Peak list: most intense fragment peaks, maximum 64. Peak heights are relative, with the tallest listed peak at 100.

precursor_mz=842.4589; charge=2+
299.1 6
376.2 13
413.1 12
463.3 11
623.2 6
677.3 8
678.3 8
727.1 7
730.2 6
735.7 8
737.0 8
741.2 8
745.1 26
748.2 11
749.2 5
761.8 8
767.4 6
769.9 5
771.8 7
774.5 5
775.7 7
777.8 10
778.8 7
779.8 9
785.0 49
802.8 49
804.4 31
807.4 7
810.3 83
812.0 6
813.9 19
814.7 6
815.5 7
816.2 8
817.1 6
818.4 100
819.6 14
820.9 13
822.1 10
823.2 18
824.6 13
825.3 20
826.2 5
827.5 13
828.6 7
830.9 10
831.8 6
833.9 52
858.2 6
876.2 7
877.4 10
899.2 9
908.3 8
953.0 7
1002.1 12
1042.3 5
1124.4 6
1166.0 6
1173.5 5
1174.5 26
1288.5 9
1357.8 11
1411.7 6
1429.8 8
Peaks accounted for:
376.2 → y1
413.1 → b2-H3PO4
463.3 → y2
677.3 → y4 or b4-H2O
748.2 → y5
749.2 → y5 M+1
833.9 → precursor-H2O++
908.3 → a6
1173.5 → y9
Possible sequences:
  (tmt)-S(ph)NPSIQATLSK(tmt), probable
Monoisotopic mass: 1682.9010 Da; Mass error: +1.3 ppm; Protein match: CREB-regulated transcription coactivator 3 (Crtc3, Q91X84); Position in protein: 329-339; Observed mass: 1682.903 Da

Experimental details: The sample under study is from Mus musculus. Urea lysis, reduction/alkylation, Lys-C/trypsin digestion, TMT16plex (heart, kidney) or TMT11plex (liver) labelling with pooled reference channel, Fe-NTA phosphopeptide enrichment; nanoLC on Orbitrap Eclipse/Lumos, SPS-MS3, FAIMS. Sample details: strain: Collaborative Cross strains (mixed in multiplex); material: liver; treatment: fasted 6 hours; extract: Fe-NTA phosphopeptide enrichment; multiplexed samples: male and female mice of 58 Collaborative Cross strains plus pooled reference. Protease: trypsin. The method of fragmentation was CID. Low-resolution MS/MS; allow 0.5 m/z on fragment masses.